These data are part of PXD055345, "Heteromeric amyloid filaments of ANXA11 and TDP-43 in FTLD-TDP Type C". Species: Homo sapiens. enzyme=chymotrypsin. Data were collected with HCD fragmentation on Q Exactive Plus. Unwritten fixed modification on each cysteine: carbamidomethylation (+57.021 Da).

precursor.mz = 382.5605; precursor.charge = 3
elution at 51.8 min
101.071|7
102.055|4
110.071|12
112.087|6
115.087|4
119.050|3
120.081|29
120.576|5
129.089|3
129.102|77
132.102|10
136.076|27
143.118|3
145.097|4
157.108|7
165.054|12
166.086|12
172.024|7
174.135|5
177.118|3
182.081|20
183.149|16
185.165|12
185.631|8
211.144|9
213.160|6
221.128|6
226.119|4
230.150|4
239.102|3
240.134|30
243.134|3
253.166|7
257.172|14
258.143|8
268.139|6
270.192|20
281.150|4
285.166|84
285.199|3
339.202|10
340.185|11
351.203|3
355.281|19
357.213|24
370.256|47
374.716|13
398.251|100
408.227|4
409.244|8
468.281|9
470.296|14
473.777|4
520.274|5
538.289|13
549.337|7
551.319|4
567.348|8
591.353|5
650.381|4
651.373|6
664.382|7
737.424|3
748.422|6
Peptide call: RQLPLEKVY (99%)
Mods: none | Molecular formula: C53H88N14O14 | Bonds covered: 7 of 8 | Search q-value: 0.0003
Marked peaks: y1 at 182.08, y2 at 281.15, y3 at 409.24, y4 at 538.29, y5 at 651.37, y6 at 748.42, y6^2 at 374.72, b2 at 285.17, b3 at 398.25, b6 at 737.42, y4-H2O at 520.27, b2-NH3 at 268.14, a2 at 257.17, a3 at 370.26, int. LP-CO at 183.15, int. LP at 211.14, int. EK-CO at 230.15, int. EK-H2O at 240.13, int. LE at 243.13, int. EK at 258.14, int. QLP at 339.20, int. PLE at 340.19, int. EKV at 357.21, int. PLEK at 468.28, int. LEKV at 470.30, int. PLEKV at 567.35, Imm-Q at 101.07, Imm-E at 102.06, Imm-R-NH3 at 112.09, Imm-Y at 136.08